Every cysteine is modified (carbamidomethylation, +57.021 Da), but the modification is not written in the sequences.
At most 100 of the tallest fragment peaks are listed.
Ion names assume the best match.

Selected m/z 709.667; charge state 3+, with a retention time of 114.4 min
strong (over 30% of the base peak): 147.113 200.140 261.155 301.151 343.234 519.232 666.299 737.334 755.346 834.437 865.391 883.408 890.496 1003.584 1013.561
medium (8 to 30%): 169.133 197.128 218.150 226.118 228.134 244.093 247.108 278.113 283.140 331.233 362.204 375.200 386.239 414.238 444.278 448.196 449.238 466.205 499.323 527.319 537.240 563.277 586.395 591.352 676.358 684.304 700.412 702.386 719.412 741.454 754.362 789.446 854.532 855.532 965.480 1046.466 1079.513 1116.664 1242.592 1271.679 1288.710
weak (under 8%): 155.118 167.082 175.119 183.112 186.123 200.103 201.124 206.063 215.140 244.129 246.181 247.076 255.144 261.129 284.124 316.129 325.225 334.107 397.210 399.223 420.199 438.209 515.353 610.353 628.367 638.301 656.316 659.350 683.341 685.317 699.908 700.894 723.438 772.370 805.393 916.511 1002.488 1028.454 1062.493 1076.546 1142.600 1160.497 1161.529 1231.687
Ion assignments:
mz,ion
147.113,y1
200.140,a2
1013.561,y10
228.134,b2
375.200,b3
218.150,y2
331.233,y3
586.395,y6
916.511,y9
515.353,y5
201.124,y2-NH3
1142.600,y11
Best candidate: NLFMQM[Oxidation]GM[Oxidation]EPSENAAIIAK (0.45); alternatively NLFM[Oxidation]QMGM[Oxidation]EPSENAAIIAK (0.35); alternatively NLFM[Oxidation]QM[Oxidation]GMEPSENAAIIAK (0.20)
The peaks do not settle the modification site.
From protein: Neurabin-1 (Ppp1r9a, H3BJD6) | Residues: 68-86

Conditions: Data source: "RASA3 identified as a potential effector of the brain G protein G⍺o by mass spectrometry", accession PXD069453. In terms of species, the sample is from Mus musculus. Sample details: material: whole brain lysate immunoprecipitate; treatment: control IgG IP; extract: gel plug in-gel tryptic digest. enzyme=trypsin. MS/MS on Q Exactive Plus, fragmentation by HCD.